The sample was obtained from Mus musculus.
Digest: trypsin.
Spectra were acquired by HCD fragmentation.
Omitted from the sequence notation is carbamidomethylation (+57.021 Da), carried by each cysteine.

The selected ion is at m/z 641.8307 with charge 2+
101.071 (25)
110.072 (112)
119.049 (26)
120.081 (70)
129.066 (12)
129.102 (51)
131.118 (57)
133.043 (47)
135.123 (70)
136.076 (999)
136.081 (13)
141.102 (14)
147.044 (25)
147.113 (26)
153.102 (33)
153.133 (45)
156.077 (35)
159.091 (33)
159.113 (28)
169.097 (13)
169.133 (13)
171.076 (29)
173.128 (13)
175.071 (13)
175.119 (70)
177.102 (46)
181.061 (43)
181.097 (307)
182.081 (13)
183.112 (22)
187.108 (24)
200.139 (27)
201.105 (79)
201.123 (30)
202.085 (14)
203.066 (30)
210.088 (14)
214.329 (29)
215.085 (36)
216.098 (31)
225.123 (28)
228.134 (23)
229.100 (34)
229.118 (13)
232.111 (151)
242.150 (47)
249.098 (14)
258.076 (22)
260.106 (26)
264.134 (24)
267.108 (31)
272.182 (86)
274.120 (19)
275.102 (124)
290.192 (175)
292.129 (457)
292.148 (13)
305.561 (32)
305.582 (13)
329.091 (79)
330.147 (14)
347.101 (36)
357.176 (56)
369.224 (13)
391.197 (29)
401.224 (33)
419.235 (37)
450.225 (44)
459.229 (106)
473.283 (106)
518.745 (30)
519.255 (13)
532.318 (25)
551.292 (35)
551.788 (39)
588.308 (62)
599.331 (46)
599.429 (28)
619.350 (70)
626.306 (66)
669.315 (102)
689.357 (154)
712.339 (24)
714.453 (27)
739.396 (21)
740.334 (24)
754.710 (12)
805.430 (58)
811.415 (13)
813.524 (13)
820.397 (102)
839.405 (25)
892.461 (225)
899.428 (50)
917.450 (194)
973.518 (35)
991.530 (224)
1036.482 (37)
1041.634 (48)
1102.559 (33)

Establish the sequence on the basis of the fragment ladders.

For the precursor at m/z 641.8307 in charge state 2+, the neutral mass is 1281.647 Da.

Stepping through the y ions from the C-terminus, beginning from water plus a proton (19.018):
y1 153.133: +134.115 = K(+6.02)
y2 290.192: +137.059 = H
y3 419.235: +129.043 = E
y4 532.318: +113.083 = L/I
y5 619.350: +87.032 = S
y6 805.430: +186.080 = W
y7 892.461: +87.031 = S
y8 991.530: +99.069 = V
From the last y ion to the intact peptide (MH+): 291.12 = tentatively Q + Y, order unknown

b-ion ladder, read starting at the N-terminus, from a single proton (1.007):
b2 292.129: +291.122 = tentatively Q + Y, order unknown
b3 391.197: +99.068 = V

Partial sequence: <gap 291.122>VSWSLEHK[+6.0201]. L = Leu or Ile.

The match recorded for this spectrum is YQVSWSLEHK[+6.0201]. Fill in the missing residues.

YQ weighs 291.122, for the gap of 291.122.
The whole peptide comes to 1281.645 Da, against 1281.647 measured.

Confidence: 99%
Annotated peaks: {"Q immonium": 101.071, "H immonium": 110.072, "y1-H2O": 135.123, "Y immonium": 136.076, "y1": 153.133, "W immonium": 159.091, "int. VS-CO": 159.113, "int. VS-H2O": 169.097, "int. SL-CO": 173.128, "int. SL-H2O": 183.112, "int. VS": 187.108, "int. QV-CO": 200.139, "int. SL": 201.123, "int. QV": 228.134, "int. EH-H2O": 249.098, "a2": 264.134, "int. EH": 267.108, "y2-H2O": 272.182, "b2-H2O": 274.120, "b2-NH3": 275.102, "y2": 290.192, "b2": 292.129, "b3": 391.197, "y3-H2O": 401.224, "y3": 419.235, "y4": 532.318, "y9-H2O^2+": 551.292, "y9-NH3^2+": 551.788, "y5": 619.350, "y6": 805.430, "y7": 892.461, "y8-H2O": 973.518, "y8": 991.530, "y9-NH3": 1102.559}